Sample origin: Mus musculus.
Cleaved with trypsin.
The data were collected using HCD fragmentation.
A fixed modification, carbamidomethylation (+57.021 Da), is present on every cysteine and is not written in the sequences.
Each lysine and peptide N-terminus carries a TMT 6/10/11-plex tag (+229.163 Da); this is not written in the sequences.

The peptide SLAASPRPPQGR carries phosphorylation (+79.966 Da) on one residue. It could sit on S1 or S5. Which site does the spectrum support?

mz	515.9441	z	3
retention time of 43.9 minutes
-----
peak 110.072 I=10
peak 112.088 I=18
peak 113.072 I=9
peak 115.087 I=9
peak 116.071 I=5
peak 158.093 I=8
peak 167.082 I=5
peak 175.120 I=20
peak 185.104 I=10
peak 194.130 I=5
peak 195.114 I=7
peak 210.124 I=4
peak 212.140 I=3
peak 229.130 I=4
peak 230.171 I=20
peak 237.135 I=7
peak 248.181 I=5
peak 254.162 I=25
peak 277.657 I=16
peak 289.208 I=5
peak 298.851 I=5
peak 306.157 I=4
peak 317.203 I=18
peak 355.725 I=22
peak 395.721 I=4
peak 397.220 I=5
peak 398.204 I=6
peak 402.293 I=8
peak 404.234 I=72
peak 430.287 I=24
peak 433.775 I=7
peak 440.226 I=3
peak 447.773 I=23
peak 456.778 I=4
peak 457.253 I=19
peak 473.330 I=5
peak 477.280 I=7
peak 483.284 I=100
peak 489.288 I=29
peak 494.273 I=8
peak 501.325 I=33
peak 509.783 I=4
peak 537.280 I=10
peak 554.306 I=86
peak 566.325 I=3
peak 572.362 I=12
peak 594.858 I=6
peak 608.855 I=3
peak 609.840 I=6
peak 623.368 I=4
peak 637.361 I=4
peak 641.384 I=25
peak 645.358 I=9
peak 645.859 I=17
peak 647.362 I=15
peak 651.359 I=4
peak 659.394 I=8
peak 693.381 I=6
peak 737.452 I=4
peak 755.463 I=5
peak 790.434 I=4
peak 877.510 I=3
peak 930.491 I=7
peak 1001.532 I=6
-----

The modified residue is S5: SLAAS(+79.97)PRPPQGR. ion(s): b(1) at 317.203, b(2) at 430.287 and b(3) at 501.325 | fits: S5 | does not fit: S1.

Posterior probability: 99%
Ions assigned:
112.088	imm R-NH3
158.093	y(1)-NH3
175.120	y(1)
195.114	internal PP
229.130	y(4)++
230.171	tag ion
254.162	internal PR
277.657	y(5)++
289.208	a(1)
317.203	b(1)
395.721	y(7)-NH3++
402.293	a(2)
404.234	y(7)++
430.287	b(2)
440.226	y(4)-NH3
447.773	b(7)-H3PO4++
457.253	y(4)
473.330	a(3)
483.284	precursor-H3PO4+++
501.325	b(3)
509.783	y(10)-H3PO4++
537.280	y(5)-NH3
554.306	y(5)
566.325	y(11)-H3PO4++
572.362	b(4)
608.855	b(10)-H3PO4++
637.361	b(11)-H3PO4++
641.384	b(5)-H3PO4
693.381	y(6)-NH3
790.434	y(7)-NH3